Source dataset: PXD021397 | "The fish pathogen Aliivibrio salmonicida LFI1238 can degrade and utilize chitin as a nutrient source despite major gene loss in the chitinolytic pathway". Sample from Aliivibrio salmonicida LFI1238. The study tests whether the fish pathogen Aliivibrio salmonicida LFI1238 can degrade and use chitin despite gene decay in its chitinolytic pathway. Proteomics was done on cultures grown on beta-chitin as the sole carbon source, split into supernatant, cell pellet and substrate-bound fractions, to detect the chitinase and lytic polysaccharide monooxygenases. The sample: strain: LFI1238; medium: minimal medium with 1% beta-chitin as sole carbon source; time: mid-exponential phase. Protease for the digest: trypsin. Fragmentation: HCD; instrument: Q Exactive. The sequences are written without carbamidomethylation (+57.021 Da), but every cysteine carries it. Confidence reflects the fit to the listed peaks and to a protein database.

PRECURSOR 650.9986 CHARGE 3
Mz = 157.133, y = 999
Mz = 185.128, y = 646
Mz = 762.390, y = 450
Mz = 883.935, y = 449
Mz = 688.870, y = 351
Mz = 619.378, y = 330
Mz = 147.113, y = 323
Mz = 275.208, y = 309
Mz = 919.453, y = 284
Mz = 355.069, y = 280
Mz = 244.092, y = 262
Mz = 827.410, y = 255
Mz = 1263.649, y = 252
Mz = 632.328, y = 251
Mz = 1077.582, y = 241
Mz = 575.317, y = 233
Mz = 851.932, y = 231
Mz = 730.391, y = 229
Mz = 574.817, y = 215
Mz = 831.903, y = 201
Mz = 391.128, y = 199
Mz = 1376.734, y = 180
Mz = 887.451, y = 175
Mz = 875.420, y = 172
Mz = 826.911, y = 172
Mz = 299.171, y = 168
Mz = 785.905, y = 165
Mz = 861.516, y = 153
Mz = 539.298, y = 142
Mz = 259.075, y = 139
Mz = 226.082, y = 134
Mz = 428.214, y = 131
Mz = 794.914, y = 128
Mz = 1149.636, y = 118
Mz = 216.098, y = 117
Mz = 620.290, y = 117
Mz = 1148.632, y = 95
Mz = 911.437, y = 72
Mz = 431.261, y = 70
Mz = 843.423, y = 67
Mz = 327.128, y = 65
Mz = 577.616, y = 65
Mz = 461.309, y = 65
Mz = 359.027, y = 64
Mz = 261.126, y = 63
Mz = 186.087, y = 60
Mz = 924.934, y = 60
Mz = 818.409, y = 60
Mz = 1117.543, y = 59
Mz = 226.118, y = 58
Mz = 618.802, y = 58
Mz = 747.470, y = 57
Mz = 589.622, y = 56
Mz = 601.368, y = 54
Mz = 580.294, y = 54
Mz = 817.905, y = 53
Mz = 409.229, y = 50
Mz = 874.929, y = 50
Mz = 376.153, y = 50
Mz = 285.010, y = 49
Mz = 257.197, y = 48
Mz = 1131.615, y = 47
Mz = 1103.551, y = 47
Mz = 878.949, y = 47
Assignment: LANEM[+15.9949]LDASENKGTSVKK
Reliability: confident, 99%
Modified residues: oxidation on M5; Chemical formula: C80H139N23O31S; Mass error: +0.6 ppm; Intensity explained: 84%; Bonds covered: 14 of 17; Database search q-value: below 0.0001; Order not shown by the fragments: S9-E10, G13-T14, S15-V16
Explained peaks: 147.113 y1 | 157.133 a2 | 185.128 b2 | 186.087 internal AN | 216.098 internal NE-CO | 226.082 internal NE-H2O | 244.092 internal NE | 257.197 y2-H2O | 261.126 internal M[+15.9949]L | 275.208 y2 | 299.171 b3 | 376.153 internal M[+15.9949]LD | 391.128 internal NEM[+15.9949] | 428.214 b4 | 431.261 y8++ | 461.309 y4 | 539.298 y10++ | 574.817 y11++ | 575.317 y11++ iso1 | 589.622 y16+++ | 601.368 y6-H2O | 619.378 y6 | 632.328 y12++ | 688.870 y13++ | 730.391 y14-CH4SO++ | 747.470 y7 | 762.390 y14++ | 794.914 y15-CH4SO++ | 817.905 y15-H2O++ | 818.409 y15-H2O++ iso1 | 826.911 y15++ | 827.410 y15++ iso1 | 851.932 y16-CH4SO++ | 861.516 y8 | 874.929 y16-H2O++ | 875.420 y16-NH3++ | 883.935 y16++ | 887.451 y17-CH4SO++ | 919.453 y17++ | 1077.582 y10 | 1148.632 y11 | 1149.636 y11 iso1 | 1263.649 y12 | 1376.734 y13